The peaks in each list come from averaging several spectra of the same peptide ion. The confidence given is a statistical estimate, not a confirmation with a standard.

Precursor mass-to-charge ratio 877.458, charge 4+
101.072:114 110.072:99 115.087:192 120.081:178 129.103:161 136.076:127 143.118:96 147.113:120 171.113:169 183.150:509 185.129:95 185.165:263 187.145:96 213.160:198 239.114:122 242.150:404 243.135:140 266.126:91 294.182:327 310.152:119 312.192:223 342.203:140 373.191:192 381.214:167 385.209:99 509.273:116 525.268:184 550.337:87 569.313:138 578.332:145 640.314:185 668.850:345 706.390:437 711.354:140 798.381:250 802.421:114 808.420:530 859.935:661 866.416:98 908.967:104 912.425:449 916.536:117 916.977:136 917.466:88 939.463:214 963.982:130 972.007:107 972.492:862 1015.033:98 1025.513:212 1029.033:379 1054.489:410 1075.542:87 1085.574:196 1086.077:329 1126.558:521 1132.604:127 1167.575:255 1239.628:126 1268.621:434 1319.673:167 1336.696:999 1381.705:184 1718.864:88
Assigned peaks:
| m/z | ion |
|---|---|
| 1336.696 | y12+ |
| 859.935 | b15++ |
| 1126.558 | y10+ |
| 912.425 | y8+ |
| 706.390 | b6+ |
| 668.850 | y12++ |
| 1086.077 | b19++ |
| 294.182 | y2+ |
| 185.165 | a2+ |
| 798.381 | y7+ |
| 312.192 | internal PIT |
| 1025.513 | y9+ |
| 213.160 | b2+ |
| 640.314 | y5+ |
| 120.081 | F immonium |
| 1319.673 | y12-NH3+ |
| 381.214 | y3+ |
| 129.103 | y1-H2O+ |
| 578.332 | b5+ |
| 342.203 | b3+ |
| 711.354 | y6+ |
| 243.135 | internal Q[+0.9840]L |
| 963.982 | b17-H2O++ |
| 1132.604 | b10+ |
| 147.113 | y1+ |
| 509.273 | y4+ |
| 802.421 | b14++ |
| 101.072 | Q immonium |
| 110.072 | H immonium |
| 266.126 | internal HQ |
| 1718.864 | b15+ |
| 550.337 | a5+ |
Putative peptide: LVEVHQPLSEKIDDDPQ[+0.9840]LLPITLNSAMQSFK
Confidence: 99%
Cleavages seen: 18 of 30
Protein match: Probable L,D-transpeptidase YcfS (ycfS, P75954)
Position in protein: 256-286

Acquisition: Sample species: Escherichia coli. Precursor fragmentation: HCD.